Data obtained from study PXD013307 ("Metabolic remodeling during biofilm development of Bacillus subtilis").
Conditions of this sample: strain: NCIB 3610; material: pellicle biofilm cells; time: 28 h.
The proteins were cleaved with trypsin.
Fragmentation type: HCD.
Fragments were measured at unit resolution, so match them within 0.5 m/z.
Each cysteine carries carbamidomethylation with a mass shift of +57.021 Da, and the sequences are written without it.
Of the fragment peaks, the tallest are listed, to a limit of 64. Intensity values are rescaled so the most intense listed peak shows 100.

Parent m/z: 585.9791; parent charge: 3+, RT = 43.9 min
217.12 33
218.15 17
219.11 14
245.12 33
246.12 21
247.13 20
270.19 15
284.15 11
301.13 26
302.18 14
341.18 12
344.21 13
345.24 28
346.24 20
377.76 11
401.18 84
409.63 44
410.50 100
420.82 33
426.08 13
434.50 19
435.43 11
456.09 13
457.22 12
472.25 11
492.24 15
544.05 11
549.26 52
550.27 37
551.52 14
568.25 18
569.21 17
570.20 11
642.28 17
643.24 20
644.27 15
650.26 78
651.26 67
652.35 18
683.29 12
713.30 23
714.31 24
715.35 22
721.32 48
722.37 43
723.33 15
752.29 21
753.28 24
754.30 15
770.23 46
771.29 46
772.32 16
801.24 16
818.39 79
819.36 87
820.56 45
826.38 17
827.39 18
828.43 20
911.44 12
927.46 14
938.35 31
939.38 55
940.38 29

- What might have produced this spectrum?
  1. LLGHFDSPAPATGFGLR | 99%

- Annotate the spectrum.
  284.15 is b3; 345.24 is y3; 409.63 is y8++; 492.24 is y4; 549.26 is y5; 568.25 is b5; 650.26 is y6; 683.29 is b6; 721.32 is y7; 752.29 is b7-H2O; 770.23 is b7; 818.39 is y8; 938.35 is b9

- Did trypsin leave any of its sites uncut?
  No site was missed.

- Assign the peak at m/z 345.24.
  The peak at m/z 345.24 is the ion y3, which here means the last 3 residues (GLR), charge 1+.

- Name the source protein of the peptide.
  ATP phosphoribosyltransferase regulatory subunit (hisZ, O34459), residues 297 to 313.